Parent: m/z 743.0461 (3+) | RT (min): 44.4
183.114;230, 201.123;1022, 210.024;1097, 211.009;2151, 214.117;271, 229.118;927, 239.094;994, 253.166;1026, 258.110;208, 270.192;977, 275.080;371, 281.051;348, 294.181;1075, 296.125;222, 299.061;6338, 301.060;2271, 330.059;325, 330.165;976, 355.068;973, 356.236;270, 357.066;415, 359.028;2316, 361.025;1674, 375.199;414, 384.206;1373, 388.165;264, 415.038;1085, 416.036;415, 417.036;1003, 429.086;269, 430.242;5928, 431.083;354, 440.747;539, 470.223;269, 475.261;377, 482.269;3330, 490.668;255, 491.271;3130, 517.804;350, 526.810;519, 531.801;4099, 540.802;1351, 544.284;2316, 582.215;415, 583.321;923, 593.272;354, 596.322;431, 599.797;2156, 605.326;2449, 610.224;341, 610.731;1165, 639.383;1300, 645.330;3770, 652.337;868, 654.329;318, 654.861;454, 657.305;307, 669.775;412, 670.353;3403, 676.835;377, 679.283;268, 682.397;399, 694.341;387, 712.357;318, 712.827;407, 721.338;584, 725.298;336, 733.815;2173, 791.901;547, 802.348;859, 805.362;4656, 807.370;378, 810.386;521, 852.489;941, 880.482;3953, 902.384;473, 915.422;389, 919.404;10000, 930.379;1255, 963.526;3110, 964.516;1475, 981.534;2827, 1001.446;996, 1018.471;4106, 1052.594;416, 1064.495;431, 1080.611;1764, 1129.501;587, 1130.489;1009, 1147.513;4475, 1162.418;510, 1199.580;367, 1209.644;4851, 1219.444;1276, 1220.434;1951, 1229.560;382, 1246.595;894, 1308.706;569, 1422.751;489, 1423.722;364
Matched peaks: y8 = 919.404, y4 = 430.242, b11 = 1209.644, y7 = 805.362, y10 = 1147.513, y9 = 1018.471, b10-H2O(2+) = 531.801, b8 = 880.482, y6 = 645.330, b6 = 670.353, b9-H2O(2+) = 482.269, b9(2+) = 491.271, b9-H2O = 963.526, b9 = 981.534, b11(2+) = 605.326, y5 = 544.284, b10 = 1080.611, b9-NH3 = 964.516, b7(2+) = 384.206, b10(2+) = 540.802, b2-NH3 = 253.166, int. TV = 201.123, y10-NH3 = 1130.489, y9-NH3 = 1001.446, b2 = 270.192, int. TVE = 330.165, a8 = 852.489, int. VE = 229.118, b5 = 583.321, y11 = 1246.595, b6-H2O = 652.337, y10-H2O = 1129.501, b12 = 1308.706, b14(2+) = 791.901, b8(2+) = 440.747, b13 = 1422.751, y8-NH3 = 902.384, b12(2+) = 654.861, b11-H2O(2+) = 596.322, b7-H2O(2+) = 375.199, y11-NH3 = 1229.560, int. NC(cam) = 275.080, int. VN = 214.117, int. TV-H2O = 183.114
Candidates, best first:
#1 LRPSESPITVEVNC(cam)TNPGTR: 99%
Mods: carbamidomethylation on C14
Monoisotopic mass: 2226.1063 Da
Share of listed intensity explained: 66%
Bond coverage: 13 of 19
Protein match: TRPM8 channel-associated factor 1 (TCAF1, Q9Y4C2)
Position in protein: 522-541
Protein's organism: Homo sapiens
Neutral mass: 2226.116 Da

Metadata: Source species: Homo sapiens. Sample conditions: material: cell lysate tryptic digest; method: 1D RP UHPLC-MS/MS, 90 min gradient. How were the ions fragmented? By HCD.